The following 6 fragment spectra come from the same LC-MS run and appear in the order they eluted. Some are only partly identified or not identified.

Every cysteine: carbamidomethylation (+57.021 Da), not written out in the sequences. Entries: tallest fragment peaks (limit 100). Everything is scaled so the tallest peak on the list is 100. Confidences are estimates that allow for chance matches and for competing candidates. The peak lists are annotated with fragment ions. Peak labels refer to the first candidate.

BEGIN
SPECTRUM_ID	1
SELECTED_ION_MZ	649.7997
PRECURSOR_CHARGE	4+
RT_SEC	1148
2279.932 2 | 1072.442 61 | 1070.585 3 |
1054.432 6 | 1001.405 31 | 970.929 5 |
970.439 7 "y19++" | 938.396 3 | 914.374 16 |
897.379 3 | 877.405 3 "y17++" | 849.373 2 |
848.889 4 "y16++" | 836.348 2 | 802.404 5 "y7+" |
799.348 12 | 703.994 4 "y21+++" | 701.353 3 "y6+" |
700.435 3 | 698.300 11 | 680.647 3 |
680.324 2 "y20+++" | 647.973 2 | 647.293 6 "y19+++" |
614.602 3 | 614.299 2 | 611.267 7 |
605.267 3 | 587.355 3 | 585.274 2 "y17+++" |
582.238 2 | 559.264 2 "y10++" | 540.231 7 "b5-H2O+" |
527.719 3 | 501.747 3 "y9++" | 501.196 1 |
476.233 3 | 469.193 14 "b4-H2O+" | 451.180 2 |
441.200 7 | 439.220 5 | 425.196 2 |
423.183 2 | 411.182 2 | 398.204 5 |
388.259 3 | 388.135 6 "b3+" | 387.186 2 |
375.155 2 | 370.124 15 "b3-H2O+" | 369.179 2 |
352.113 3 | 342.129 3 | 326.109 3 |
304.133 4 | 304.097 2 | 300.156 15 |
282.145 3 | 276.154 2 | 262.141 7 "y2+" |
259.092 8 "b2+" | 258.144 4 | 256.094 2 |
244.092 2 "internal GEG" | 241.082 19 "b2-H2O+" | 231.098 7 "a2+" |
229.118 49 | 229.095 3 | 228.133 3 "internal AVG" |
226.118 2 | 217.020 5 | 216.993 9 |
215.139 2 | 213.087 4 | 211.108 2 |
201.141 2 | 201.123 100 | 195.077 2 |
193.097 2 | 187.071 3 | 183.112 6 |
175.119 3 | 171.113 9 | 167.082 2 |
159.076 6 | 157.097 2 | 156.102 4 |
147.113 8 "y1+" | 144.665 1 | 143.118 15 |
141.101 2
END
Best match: EEEVAVGEGPGPRGDDAETGPREDK
P(correct): 99%
Competing matches: n/a
PTMs: none; Calculated monoisotopic mass: 2595.1685 Da; Mass error: +0.5 ppm; Cleavages seen: 13 of 24; Residues the ladder does not order: G7-E8, P10-D15, A17-E18, G20-E23
Likely co-fragmented peptide: DIASDTSGDYEK, 2+, precursor 650.78. Ions: b2+ 229.12, y2+ 276.15, b3+ 300.16, b4+ 387.19, y3+ 439.22, y5+ 611.27, y6+ 698.30, y7+ 799.35, y8+ 914.37, y9+ 1001.41, y10+ 1072.44

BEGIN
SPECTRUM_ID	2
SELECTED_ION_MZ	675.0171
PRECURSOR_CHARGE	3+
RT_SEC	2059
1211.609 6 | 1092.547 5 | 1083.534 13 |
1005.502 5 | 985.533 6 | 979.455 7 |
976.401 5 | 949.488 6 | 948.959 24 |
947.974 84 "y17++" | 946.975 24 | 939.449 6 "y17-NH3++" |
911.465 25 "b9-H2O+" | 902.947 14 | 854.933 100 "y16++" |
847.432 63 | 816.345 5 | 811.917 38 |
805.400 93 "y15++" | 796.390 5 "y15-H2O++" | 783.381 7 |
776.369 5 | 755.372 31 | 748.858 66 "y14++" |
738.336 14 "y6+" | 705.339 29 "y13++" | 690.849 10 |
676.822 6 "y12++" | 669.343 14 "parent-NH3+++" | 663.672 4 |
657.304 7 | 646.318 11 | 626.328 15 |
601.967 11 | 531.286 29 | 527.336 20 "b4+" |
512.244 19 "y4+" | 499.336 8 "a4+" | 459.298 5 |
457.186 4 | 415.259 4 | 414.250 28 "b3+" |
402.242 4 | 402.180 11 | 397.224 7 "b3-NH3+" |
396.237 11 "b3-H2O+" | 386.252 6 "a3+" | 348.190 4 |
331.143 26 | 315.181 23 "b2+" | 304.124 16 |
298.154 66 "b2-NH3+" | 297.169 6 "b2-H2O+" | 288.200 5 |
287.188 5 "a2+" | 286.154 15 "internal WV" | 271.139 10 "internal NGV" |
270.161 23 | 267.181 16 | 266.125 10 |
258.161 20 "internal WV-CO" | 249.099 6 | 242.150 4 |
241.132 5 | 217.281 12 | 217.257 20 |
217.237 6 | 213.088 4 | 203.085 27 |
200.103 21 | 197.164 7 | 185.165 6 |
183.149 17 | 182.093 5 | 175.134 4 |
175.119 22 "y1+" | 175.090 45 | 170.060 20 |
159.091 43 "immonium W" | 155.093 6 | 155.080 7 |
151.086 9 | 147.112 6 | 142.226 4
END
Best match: KWVLSGSNGVTRPEYSSR
P(correct): 99%
Competing matches: n/a
PTMs: none; Calculated monoisotopic mass: 2022.0283 Da; Mass error: +0.6 ppm; Cleavages seen: 9 of 17; Residues the ladder does not order: S7-R12, P13-E14, Y15-S17

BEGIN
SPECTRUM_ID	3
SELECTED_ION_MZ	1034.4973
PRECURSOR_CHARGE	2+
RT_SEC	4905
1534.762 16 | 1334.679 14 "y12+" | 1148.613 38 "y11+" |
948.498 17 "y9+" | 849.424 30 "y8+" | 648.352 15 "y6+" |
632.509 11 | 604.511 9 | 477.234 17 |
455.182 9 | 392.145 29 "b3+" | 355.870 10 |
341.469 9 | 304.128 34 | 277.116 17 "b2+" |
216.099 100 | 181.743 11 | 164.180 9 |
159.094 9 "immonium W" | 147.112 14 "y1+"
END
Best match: FEDIDNWISVNSATSEIK
P(correct): 90%
Competing matches: n/a
PTMs: none; Calculated monoisotopic mass: 2066.9797 Da; Mass error: +0.2 ppm; Cleavages seen: 8 of 17; Residues the ladder does not order: F1-E2, I4-N6, I8-S9, N11-S12, A13-I17

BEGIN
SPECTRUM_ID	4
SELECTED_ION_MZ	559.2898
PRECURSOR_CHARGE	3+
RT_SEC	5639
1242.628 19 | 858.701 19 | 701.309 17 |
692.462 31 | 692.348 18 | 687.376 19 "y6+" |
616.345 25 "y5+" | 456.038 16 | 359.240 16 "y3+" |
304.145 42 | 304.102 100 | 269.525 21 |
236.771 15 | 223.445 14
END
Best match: LEEEIDFLAQELAR
P(correct): 60%
Competing matches: another sequence or form [40%]

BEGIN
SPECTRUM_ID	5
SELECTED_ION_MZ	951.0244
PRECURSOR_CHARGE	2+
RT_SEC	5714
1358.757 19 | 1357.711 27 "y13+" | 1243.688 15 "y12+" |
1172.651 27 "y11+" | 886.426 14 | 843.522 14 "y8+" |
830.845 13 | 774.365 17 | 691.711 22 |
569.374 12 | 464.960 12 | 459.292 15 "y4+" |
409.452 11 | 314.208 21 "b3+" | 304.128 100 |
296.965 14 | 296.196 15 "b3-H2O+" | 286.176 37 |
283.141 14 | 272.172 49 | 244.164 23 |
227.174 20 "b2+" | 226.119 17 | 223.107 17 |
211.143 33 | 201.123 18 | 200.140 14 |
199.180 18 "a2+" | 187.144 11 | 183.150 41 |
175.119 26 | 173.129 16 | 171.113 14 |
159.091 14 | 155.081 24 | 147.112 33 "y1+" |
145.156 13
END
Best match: ILSMVNADDVSAIILAQK
P(correct): 90%
Competing matches: n/a
PTMs: none; Calculated monoisotopic mass: 1900.0339 Da; Mass error: +0.2 ppm; Cleavages seen: 8 of 17; Residues the ladder does not order: M4-V5, D8-V10, S11-I14, L15-Q17

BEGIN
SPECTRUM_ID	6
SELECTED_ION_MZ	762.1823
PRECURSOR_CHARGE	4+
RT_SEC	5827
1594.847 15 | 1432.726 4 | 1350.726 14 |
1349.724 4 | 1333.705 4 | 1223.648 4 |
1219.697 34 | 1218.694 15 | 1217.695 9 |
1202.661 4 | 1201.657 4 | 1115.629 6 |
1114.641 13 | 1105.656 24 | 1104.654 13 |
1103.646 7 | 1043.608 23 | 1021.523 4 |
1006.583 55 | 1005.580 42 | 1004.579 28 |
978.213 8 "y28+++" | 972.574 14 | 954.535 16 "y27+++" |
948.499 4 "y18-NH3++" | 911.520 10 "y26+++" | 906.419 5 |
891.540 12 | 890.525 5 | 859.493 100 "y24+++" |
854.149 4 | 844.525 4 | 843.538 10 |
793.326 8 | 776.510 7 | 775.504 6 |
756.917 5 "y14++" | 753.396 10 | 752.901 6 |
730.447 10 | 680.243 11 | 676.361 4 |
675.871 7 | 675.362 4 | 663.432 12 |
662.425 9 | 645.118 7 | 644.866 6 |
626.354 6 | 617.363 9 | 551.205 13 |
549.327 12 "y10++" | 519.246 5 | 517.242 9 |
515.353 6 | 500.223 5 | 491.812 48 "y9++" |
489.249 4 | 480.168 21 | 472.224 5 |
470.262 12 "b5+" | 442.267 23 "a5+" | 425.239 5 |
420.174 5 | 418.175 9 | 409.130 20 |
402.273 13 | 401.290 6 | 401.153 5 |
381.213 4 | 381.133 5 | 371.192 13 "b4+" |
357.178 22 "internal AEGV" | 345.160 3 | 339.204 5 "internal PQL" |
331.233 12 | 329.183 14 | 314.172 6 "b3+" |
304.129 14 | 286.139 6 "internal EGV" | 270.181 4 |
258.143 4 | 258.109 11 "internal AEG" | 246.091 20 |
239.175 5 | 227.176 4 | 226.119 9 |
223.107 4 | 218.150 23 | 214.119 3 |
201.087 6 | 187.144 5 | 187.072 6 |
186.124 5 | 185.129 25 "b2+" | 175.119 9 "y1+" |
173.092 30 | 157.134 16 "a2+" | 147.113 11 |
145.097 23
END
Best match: IAEGVPQLLIVLTADRSGDDVRGPSVVLR
P(correct): 90%
Competing matches: n/a
PTMs: none; Calculated monoisotopic mass: 3044.6982 Da; Mass error: +0.6 ppm; Cleavages seen: 9 of 28; Residues the ladder does not order: P6-D15, R16-D19, V21-L28
Likely co-fragmented peptide: TAMNVNDLFLAIAK, 2+, precursor 760.91. Ions: y1+ 147.11, b2+ 173.09, y2+ 218.15, y3+ 331.23, y4+ 402.27, b4+ 418.18, y5+ 515.35, b5+ 517.24, y6+ 662.43, y7+ 775.50, y9+ 1004.58, y10+ 1103.65, y11+ 1217.70

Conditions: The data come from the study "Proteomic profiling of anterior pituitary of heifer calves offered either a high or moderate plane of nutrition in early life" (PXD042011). The sample was prepared from Bos taurus. The proteins had been digested by trypsin. Mass spectrometer Q Exactive HF, fragmentation HCD.